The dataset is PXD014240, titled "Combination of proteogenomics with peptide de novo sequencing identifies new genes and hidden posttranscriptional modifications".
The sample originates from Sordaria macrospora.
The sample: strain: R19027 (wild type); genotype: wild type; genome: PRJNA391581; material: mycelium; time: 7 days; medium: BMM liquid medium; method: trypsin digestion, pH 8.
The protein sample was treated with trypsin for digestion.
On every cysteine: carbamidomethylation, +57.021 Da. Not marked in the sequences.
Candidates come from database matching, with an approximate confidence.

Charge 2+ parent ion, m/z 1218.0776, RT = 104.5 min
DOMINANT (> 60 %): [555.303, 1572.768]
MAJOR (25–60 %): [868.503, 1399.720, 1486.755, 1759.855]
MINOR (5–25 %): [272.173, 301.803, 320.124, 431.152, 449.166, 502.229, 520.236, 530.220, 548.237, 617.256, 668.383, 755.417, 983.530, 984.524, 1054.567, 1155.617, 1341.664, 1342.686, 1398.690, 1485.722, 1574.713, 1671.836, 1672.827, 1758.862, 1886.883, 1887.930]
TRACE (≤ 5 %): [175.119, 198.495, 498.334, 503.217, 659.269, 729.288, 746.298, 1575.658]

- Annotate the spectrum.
  y1 at 175.119, y2 at 272.173, y4 at 555.303, y5 at 668.383, y6 at 755.417, y7 at 868.503, y8 at 983.530, y9 at 1054.567, y10 at 1155.617, y12 at 1398.690, y13 at 1485.722, y14 at 1572.768, y15 at 1671.836, y16 at 1758.862, y17 at 1887.930, b4 at 449.166, b5 at 548.237, b4-H2O at 431.152, b5-H2O at 530.220, b6-H2O at 659.269, b7-H2O at 746.298, a5 at 520.236, internal GFD at 320.124

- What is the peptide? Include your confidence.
  EGFDVESVSSGWTADLSIPWPR, confident, 99%